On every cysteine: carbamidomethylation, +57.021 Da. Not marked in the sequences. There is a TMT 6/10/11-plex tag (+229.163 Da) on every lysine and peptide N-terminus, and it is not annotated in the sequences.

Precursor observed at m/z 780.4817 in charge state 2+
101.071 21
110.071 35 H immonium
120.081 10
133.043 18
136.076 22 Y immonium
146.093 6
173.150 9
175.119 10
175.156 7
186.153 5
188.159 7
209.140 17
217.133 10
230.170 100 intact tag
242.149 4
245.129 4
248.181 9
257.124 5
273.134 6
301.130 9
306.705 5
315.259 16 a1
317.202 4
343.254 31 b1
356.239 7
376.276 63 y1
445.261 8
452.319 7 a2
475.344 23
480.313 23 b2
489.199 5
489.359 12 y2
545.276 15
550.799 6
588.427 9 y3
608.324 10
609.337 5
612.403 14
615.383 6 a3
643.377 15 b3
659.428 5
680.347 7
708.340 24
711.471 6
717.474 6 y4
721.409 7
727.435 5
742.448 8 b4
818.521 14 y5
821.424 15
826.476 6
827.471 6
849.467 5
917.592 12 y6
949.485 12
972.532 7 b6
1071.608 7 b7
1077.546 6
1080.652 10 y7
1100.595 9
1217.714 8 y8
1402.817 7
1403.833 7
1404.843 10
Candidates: {"LHYVTEVIK": "99%"}
Calculated monoisotopic mass: 1558.9489 Da
Precursor error: -0.0 ppm
Matched intensity: 51%
Backbone bonds with an ion: 8 of 8
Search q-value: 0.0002
Residues whose order the peaks leave open: none

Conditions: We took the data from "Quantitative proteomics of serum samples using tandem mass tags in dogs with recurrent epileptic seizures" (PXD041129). The sample material stems from Canis lupus. Conditions of this sample: material: serum. Peptides were generated by digestion with trypsin. MS instrument: Q Exactive.